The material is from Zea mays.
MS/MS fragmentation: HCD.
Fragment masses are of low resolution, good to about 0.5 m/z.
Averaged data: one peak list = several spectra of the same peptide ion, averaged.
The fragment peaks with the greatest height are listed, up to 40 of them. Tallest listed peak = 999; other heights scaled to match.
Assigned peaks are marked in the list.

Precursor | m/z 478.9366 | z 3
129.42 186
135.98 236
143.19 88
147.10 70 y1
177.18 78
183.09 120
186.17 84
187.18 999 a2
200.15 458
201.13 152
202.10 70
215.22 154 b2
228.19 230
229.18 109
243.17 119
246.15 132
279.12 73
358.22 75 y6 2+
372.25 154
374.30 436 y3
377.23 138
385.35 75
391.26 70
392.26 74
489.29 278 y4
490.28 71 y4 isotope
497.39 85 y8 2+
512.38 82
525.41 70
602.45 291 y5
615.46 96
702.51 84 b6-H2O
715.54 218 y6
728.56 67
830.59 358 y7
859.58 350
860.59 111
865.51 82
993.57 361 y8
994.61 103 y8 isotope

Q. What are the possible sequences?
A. TLNLYDILDARK
Reliability: high

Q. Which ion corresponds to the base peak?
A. m/z 187.18 = a2; the first 2 residues (TL), charge 1+, minus CO.

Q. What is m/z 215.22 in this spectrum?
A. At m/z 215.22: b2, corresponding to the first 2 residues (TL), charge 1+.

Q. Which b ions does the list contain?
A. b2.